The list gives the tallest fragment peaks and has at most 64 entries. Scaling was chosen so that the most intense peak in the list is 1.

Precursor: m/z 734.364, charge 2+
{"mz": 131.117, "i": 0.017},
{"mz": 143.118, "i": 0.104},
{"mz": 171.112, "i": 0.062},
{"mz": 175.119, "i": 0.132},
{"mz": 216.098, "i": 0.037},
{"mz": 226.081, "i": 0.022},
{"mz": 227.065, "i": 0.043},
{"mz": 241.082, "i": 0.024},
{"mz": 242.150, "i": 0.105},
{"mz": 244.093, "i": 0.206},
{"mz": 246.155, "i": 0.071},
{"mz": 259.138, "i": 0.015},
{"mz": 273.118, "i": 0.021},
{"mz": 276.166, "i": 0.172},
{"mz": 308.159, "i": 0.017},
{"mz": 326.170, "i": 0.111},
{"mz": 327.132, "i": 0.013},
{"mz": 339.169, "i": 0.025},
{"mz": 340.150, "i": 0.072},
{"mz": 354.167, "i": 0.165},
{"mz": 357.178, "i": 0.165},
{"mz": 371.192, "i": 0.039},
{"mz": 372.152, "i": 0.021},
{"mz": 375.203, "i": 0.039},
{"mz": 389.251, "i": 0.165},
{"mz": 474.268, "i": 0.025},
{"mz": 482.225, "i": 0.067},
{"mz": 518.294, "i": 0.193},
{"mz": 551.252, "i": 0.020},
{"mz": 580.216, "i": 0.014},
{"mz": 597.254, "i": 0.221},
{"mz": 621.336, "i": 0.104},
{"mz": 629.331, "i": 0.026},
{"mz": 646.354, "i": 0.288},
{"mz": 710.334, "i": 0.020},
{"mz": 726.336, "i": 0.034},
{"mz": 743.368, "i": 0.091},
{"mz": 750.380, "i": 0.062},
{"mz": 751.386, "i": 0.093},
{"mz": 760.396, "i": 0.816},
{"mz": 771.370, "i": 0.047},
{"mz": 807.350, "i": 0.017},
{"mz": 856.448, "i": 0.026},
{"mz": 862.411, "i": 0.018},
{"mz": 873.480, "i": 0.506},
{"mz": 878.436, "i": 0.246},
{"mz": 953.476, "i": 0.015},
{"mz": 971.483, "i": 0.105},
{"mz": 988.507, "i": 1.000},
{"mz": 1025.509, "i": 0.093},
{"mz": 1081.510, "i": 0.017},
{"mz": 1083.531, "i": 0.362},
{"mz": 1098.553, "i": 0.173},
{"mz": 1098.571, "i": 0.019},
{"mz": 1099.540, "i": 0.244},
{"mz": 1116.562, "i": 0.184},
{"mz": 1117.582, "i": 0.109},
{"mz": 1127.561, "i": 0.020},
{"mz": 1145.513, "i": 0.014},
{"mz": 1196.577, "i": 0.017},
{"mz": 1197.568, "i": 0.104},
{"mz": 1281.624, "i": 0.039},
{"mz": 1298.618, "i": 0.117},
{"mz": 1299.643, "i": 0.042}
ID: AVTNGFQEFVEAR
Probability correct: 90%
Modified residues: none | Share of listed intensity explained: 13% | Cleavages seen: 10 of 12 | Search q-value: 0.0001 | Protein match: Translin-associated protein X-like (LOC113506944, A0A7E5WZD0) | Location: 124-136 | Organism: Trichoplusia ni
Peak annotations: y1 at 175.119, y2 at 246.155, y3 at 375.203, y4 at 474.268, y5 at 621.336, y6 at 750.380, y7 at 878.436, y8 at 1025.509, y10 at 1196.577, b2 at 171.112, a2 at 143.118

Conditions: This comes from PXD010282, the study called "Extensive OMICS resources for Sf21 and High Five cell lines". Species listed for the study: Spodoptera frugiperda and Trichoplusia ni. Conditions of this sample: strain: High Five; material: cells; extract: tryptic peptides, high pH reversed-phase prefractionated; method: MaxQuant Andromeda peak list, HCD FTMS. For digestion, trypsin was used. The peak lists were processed by MaxQuant, which moves fragments of known charge to their 1+ m/z.